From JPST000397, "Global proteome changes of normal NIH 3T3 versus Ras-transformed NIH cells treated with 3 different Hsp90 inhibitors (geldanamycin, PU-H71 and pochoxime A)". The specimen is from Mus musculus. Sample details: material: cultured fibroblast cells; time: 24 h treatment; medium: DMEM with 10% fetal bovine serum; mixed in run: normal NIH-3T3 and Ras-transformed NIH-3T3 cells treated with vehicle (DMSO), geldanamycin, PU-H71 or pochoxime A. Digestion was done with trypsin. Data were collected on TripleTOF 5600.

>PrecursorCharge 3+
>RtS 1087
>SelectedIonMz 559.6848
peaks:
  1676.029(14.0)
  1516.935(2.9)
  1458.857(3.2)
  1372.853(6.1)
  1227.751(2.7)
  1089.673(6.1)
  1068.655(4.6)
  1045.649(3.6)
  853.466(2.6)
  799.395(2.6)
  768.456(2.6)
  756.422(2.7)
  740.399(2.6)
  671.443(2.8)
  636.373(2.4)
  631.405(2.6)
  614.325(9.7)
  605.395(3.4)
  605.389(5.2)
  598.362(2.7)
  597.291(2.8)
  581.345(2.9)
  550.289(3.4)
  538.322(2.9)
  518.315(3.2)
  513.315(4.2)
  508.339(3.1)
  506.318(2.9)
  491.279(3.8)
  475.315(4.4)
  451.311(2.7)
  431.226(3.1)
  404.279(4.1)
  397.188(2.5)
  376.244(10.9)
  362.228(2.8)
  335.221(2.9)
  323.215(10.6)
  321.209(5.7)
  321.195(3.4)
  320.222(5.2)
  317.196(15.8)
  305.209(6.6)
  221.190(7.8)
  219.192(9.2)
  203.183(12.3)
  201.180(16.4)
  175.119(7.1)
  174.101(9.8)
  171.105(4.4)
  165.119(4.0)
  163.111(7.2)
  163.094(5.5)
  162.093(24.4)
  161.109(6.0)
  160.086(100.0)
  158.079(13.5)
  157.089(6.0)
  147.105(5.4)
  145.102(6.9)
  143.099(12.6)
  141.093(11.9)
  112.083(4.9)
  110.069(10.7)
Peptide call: [iTRAQ8plex]-AVITVQRPGK[iTRAQ8plex]
Conf.: 85%
Monoisotopic mass: 1676.0558 Da; Error: -13.9 ppm; Backbone bonds with an ion: 6 of 9; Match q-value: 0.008; Source protein: Laminin subunit beta-1 (Lamb1, P02469); Position in protein: 627-636; Protein's organism: Mus musculus; Observed mass: 1676.033 Da; Order taken from the database: T4-R7
Ions assigned:
m/z 305.21: whole tag
m/z 376.24: b1
m/z 451.31: y1
m/z 475.32: b2
m/z 508.34: y2
m/z 605.40: y3
m/z 671.44: b4-H2O
m/z 1089.67: y7